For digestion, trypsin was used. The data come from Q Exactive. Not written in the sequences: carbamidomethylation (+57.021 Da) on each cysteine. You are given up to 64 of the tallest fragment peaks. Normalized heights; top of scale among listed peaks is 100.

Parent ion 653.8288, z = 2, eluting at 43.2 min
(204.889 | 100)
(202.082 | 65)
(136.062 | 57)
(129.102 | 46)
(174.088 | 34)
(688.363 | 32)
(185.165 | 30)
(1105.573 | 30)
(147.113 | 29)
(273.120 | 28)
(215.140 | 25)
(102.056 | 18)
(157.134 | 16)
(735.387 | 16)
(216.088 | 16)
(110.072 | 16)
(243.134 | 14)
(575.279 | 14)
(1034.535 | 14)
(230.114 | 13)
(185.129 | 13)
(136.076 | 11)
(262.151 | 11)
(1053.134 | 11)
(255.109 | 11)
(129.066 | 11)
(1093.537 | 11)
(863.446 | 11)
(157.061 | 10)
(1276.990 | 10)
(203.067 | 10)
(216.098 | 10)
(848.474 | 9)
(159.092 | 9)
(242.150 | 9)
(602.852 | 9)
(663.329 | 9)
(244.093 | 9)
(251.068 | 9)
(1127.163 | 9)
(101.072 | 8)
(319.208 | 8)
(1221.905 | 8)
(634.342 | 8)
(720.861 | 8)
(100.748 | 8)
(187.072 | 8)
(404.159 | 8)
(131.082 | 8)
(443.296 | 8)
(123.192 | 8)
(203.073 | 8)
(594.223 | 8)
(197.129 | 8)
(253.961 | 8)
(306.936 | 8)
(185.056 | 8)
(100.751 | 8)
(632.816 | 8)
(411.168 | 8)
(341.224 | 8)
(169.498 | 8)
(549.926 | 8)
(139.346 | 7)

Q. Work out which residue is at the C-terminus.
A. K, that is, lysine.

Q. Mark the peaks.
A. immonium E 102.056; y1-H2O 129.102; y1 147.113; a2 174.088; b2-NH3 185.056; b2 202.082; internal-SAG 216.098; b3-H2O 255.109; b3 273.120; y6 634.342; y7 735.387; y8 848.474; y10 1034.535; y11 1105.573

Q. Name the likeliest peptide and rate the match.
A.
1. NSAGEITSSAELK: 99%